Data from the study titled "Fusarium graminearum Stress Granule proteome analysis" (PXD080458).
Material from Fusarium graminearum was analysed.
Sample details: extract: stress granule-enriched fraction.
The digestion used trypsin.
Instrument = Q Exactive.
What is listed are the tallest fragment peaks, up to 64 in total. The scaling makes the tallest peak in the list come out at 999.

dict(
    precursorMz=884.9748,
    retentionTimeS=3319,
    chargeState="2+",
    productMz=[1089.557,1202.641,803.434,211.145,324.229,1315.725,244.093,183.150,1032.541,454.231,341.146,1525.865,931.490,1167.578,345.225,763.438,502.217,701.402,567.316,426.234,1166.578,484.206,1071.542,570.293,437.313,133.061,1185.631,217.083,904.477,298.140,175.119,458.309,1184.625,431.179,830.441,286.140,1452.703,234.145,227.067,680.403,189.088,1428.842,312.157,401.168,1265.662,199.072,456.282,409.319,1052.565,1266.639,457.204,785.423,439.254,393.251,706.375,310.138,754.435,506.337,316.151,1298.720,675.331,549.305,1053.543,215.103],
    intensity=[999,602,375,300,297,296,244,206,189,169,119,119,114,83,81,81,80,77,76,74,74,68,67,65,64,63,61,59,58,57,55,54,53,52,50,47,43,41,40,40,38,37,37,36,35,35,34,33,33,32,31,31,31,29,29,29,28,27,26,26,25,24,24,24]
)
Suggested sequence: DQPLLLGTTENELGIR
How sure: secure, 99%
PTMs: none; Formula: C76H129N21O27; Share of listed intensity explained: 71%; Backbone bonds with an ion: 12 of 15; Organism: Gibberella zeae; Neutral mass: 1767.935 Da; Order not shown by the fragments: D1-Q2, N11-E12, G14-I15
Ion assignments: 175.119 y1, 183.150 int. PL-28, 211.145 int. PL, 227.067 b2-17, 244.093 b2, 324.229 int. PLL, 341.146 b3, 345.225 y3, 426.234 a4, 437.313 int. PLLL, 454.231 b4, 458.309 y4, 549.305 b5-18, 567.316 b5, 680.403 b6, 701.402 y6, 754.435 y14-18^2, 763.438 y14^2, 830.441 y7, 931.490 y8, 1032.541 y9, 1071.542 y10-18, 1089.557 y10, 1184.625 y11-18, 1185.631 y11-18 iso1, 1202.641 y11, 1315.725 y12, 1525.865 y14
Further peaks fit a co-eluting peptide: DTVDAVDFTPPDFISK/2 at m/z 883.93, with 217.083 b2, 234.145 y2, 316.151 b3, 431.179 b4, 502.217 b5, 706.375 y6, 803.434 y7, 904.477 y8, 1166.578 y10